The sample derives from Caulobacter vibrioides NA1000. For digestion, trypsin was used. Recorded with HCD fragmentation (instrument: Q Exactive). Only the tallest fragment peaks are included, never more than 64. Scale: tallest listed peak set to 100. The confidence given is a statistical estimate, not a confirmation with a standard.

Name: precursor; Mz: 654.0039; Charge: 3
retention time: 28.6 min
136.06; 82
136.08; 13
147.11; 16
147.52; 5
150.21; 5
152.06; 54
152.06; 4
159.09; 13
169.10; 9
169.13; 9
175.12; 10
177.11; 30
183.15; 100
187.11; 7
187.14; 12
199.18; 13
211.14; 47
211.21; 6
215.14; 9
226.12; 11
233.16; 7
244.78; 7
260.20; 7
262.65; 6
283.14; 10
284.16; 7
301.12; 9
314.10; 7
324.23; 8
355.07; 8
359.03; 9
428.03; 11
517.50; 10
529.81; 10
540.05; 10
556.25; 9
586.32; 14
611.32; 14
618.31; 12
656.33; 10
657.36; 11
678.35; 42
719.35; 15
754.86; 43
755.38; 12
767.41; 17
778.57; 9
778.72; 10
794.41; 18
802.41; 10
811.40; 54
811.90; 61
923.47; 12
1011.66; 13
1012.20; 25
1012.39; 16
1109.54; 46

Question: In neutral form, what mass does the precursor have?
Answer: The m/z less the proton mass (1.00728), all multiplied by 3, is 1958.990 Da.

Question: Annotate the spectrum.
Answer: 147.11 (y1 +K); 260.20 (y2 +L); 586.32 (y4 +YY); 657.36 (y5 +A); 794.41 (y6 +H); 923.47 (y7 +E); 1109.54 (y8 +W); 719.35 (y11^2+ +NDV); 754.86 (y12^2+ +A); 811.40 (y13^2+ +L); 226.12 (b3 +GAP); 802.41 (y13-H2O^2+); 301.12 (int AND); 324.23 (int PIL); 136.08 (immonium Y); 159.09 (immonium W); 811.90 (y13^2+ 13C)

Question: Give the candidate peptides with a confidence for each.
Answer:
#1 GAPILANDVWEHAYYLK	very strong, 99%

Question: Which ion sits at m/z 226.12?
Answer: The ion at m/z 226.12 is b3, corresponding to the first 3 residues (GAP), charge 1+.

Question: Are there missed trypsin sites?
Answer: No, none.

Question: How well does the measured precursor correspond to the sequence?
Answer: By calculation the m/z is 654.0036, which means an error of +0.4 ppm.